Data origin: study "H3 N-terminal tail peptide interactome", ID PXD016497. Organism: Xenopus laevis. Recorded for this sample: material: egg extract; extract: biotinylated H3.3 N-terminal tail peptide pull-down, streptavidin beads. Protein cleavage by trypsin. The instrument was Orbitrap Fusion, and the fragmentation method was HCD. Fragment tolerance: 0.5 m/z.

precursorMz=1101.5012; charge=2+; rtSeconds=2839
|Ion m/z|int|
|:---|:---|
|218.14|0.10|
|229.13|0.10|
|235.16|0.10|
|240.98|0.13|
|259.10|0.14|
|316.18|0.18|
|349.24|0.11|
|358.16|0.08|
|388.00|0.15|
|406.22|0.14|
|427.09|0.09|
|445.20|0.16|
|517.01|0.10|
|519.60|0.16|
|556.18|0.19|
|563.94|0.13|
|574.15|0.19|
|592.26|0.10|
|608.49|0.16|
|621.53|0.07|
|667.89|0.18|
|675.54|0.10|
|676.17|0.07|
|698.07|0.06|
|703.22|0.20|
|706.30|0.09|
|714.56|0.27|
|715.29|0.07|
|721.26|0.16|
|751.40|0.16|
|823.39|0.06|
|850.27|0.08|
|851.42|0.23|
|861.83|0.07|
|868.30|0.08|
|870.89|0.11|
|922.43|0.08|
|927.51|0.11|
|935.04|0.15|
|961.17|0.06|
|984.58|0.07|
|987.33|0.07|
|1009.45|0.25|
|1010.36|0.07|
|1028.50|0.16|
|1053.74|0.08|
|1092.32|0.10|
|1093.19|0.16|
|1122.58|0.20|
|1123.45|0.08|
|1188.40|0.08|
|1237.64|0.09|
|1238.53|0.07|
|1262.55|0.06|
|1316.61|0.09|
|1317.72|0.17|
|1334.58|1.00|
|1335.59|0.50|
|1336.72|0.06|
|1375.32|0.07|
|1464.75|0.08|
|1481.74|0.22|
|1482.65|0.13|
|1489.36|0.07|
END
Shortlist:
* FSVEEEFPDLSAHNNHMAK (99%)
Mods: none | Molecular formula: C96H140N26O32S | Mass error: +1.4 ppm | Intensity explained: 59% | Bond coverage: 13 of 18 | Observed mass: 2200.988 Da | Order taken from the database: F1-S2, H13-H16, A18-K19
Ion assignments: y2 at 218.14, b2 at 235.16, b3-H2O at 316.18, y3 at 349.24, b4-H2O at 445.20, b5 at 592.26, y12 2+ at 667.89, b6-H2O at 703.22, b6 at 721.26, y7 at 851.42, b7 at 868.30, y15 2+ at 870.89, y8 at 922.43, b16 2+ at 927.51, y16 2+ at 935.04, y17 2+ at 984.58, y9 at 1009.45, y9 isotope at 1010.36, prec-H2O 2+ at 1092.32, y10 at 1122.58, y10 isotope at 1123.45, y11 at 1237.64, y11 isotope at 1238.53, b11-H2O at 1262.55, y12-H2O at 1316.61, y12-NH3 at 1317.72, y12 at 1334.58, y12 isotope at 1335.59, y13-NH3 at 1464.75, y13 at 1481.74, y13 isotope at 1482.65